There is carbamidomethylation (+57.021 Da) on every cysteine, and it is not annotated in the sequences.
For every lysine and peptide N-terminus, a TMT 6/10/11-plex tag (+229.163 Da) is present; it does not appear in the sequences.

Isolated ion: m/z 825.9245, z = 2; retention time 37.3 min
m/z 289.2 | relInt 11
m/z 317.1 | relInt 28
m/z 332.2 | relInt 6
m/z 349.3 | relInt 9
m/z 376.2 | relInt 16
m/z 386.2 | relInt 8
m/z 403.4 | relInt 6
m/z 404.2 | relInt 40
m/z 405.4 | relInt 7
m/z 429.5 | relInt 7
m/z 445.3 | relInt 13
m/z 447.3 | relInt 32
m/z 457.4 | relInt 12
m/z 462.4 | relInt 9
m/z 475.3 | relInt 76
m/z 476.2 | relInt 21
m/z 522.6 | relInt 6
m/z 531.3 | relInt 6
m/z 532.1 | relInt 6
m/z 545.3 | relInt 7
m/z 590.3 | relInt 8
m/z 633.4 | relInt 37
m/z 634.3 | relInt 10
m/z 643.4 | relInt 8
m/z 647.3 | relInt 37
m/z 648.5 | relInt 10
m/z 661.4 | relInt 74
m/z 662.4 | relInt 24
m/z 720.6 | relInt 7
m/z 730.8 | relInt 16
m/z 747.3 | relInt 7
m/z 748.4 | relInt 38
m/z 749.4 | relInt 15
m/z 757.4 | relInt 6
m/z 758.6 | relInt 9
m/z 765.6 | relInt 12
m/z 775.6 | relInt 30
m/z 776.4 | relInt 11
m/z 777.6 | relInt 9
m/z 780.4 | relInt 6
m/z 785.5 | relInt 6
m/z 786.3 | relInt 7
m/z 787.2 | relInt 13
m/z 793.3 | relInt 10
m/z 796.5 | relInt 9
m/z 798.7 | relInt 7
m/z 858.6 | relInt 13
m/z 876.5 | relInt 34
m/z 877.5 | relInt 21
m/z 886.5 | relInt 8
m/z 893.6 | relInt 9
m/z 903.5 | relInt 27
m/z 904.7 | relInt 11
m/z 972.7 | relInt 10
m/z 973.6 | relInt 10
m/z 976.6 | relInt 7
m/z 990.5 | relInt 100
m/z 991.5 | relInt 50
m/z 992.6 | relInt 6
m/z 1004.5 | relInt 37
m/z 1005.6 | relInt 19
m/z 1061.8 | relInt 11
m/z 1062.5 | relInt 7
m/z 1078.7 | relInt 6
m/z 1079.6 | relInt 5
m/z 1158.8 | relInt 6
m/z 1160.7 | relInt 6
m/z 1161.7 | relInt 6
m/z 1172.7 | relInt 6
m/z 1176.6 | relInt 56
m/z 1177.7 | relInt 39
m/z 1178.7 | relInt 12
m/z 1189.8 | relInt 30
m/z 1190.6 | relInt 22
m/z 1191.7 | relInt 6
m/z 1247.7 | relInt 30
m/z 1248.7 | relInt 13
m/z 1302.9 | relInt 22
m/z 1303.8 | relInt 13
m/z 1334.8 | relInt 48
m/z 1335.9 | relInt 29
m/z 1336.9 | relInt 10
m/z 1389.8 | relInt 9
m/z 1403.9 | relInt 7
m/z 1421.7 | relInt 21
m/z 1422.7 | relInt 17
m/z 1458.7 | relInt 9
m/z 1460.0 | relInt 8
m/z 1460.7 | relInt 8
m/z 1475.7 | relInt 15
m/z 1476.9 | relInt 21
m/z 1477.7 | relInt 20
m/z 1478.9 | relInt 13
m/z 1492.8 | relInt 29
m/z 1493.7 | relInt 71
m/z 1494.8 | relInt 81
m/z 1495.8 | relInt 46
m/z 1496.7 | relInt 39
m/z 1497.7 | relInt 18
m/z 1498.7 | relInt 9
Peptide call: SSAWSQQGQLSSR (confidence 0.99)
Modifications: only the fixed ones
Theoretical neutral mass: 1649.8324 Da
Precursor mass error: +1.2 ppm
Share of listed intensity explained: 55%
Measured neutral mass: 1649.834 Da
Order taken from the database: S12-R13
Identified fragments: 349.3: y3 | 462.4: y4 | 590.3: y5 | 647.3: y6 | 903.5: y8 | 990.5: y9 | 1176.6: y10 | 1247.7: y11 | 1334.8: y12 | 317.1: b1 | 404.2: b2 | 475.3: b3 | 661.4: b4 | 748.4: b5 | 876.5: b6 | 1004.5: b7 | 1389.8: b11 | 332.2: y3-NH3 | 445.3: y4-NH3 | 757.4: y7-H2O | 886.5: y8-NH3 | 386.2: b2-H2O | 643.4: b4-H2O | 1458.7: b12-H2O | 289.2: a1 | 376.2: a2 | 447.3: a3 | 633.4: a4 | 976.6: a7 | 405.4: b2+i | 476.2: b3+i | 648.5: y6+i | 662.4: b4+i | 749.4: b5+i | 877.5: b6+i | 991.5: y9+i | 1005.6: b7+i | 1177.7: y10+i | 1248.7: y11+i | 1335.9: y12+i

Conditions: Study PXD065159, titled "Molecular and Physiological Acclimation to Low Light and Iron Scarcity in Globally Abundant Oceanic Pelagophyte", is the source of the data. The sample originates from Pelagomonas calceolata. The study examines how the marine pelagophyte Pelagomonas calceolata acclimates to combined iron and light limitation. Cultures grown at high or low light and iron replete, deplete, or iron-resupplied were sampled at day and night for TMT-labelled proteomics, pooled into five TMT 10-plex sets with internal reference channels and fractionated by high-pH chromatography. Experimental condition: strain: CCMP1756; material: cells; medium: Aquil synthetic seawater; mixed conditions: iron replete, deplete and resupply at high and low light, day and night, plus pooled reference; fraction: 9. Enzyme: trypsin. The fragmentation method was CID, and the measurements were made on LTQ Orbitrap Velos. Expect fragment mass errors of up to 0.5 m/z.